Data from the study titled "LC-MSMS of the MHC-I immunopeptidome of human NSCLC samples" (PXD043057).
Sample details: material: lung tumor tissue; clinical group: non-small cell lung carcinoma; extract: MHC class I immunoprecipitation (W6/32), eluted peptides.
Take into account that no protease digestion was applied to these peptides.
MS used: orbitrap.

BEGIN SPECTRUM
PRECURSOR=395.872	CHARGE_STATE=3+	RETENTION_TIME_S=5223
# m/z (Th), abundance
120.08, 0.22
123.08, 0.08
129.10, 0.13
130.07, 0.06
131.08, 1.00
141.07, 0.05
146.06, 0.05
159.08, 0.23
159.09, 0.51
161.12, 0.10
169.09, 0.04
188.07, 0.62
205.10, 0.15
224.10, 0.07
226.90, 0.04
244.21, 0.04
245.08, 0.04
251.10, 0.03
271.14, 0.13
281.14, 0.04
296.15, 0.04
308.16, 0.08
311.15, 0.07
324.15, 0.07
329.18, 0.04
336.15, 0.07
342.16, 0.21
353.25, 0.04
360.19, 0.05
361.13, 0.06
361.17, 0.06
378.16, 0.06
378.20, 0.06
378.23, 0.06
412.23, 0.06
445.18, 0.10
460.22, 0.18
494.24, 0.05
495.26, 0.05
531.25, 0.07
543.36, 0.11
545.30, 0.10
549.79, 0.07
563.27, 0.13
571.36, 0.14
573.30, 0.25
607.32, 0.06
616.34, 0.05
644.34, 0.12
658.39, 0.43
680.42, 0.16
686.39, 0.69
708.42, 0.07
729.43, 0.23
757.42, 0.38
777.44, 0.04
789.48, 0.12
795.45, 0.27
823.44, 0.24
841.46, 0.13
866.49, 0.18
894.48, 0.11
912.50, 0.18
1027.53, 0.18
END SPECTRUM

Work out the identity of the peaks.
y1 205.10 | y2 342.16 | y7 912.50 | y8 1027.53 | y9++ 549.79 | b2 159.08 | b4 361.13 | y2-H2O 324.15 | b2-H2O 141.07 | a2 131.08 | internal-DSTR 460.22 | W immonium 159.09

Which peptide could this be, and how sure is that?
1. SADSTRLLHW (prob. 0.99)